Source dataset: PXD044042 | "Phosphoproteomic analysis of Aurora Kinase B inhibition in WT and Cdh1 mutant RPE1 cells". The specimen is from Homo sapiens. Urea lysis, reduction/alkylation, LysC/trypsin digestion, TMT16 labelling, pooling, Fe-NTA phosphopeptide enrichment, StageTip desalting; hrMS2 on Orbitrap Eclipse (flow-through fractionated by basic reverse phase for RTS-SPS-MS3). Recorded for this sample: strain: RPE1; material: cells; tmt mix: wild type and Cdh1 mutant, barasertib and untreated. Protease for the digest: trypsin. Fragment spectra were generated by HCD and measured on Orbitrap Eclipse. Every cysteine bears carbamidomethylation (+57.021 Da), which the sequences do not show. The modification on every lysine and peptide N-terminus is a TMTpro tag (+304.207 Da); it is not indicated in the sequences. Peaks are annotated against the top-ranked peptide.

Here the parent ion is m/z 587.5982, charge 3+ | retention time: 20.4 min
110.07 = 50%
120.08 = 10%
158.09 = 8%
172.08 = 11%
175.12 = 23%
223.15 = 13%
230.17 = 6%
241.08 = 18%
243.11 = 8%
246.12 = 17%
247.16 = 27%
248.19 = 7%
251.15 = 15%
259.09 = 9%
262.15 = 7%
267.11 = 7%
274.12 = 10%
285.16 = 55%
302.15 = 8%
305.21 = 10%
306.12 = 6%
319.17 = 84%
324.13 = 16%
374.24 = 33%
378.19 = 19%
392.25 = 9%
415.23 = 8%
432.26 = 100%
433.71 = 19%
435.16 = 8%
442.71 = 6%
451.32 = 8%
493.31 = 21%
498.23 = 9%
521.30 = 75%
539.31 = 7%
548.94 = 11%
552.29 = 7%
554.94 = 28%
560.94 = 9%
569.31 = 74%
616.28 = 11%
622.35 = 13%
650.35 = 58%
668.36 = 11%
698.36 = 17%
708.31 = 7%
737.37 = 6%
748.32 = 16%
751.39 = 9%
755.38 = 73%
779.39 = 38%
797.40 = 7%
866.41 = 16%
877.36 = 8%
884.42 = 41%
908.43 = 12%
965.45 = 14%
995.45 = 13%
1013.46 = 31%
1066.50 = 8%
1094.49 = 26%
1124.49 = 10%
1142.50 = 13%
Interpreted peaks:
175.12  y1 +R
262.15  y2 +S
319.17  y3 +G
432.26  y4 +L
569.31  y5 +H
285.16  y5++
698.36  y6 +E
755.38  y7 +G
378.19  y7++
884.42  y8 +E
442.71  y8++
1013.46  y9 +E
1142.50  y10 +E
748.32  b3 +S(ph)FE
877.36  b4 +E
158.09  y1-NH3
302.15  y3-NH3
415.23  y4-NH3
552.29  y5-NH3
737.37  y7-H2O
866.41  y8-H2O
433.71  y8-H2O++
995.45  y9-H2O
498.23  y9-H2O++
1124.49  y10-H2O
521.30  b2-H3PO4
650.35  b3-H3PO4
779.39  b4-H3PO4
908.43  b5-H3PO4
965.45  b6-H3PO4
1094.49  b7-H3PO4
616.28  b8-H3PO4++
554.94  parent-H3PO4+++
223.15  int(HL-CO)
241.08  int(EE-H2O)
251.15  int(HL)
259.09  int(EE)
267.11  int(EH)
306.12  int(GEH-H2O)
324.13  int(GEH)
110.07  imm. H
120.08  imm. F
305.21  cleaved tag
Candidate: S(ph)FEEEGEHLGSR
Match probability: 0.99
Formula: C65[13C]7H111N18[15N]2O29P; Theoretical neutral mass: 1759.7739 Da; Explained intensity: 81%; Bonds covered: 10 of 11; Protein: Oxysterol-binding protein-related protein 1 (OSBPL1A, Q9BXW6); Location: 499-510; Species: Homo sapiens; Neutral mass: 1759.773 Da; Stretches of unproven order: S1-F2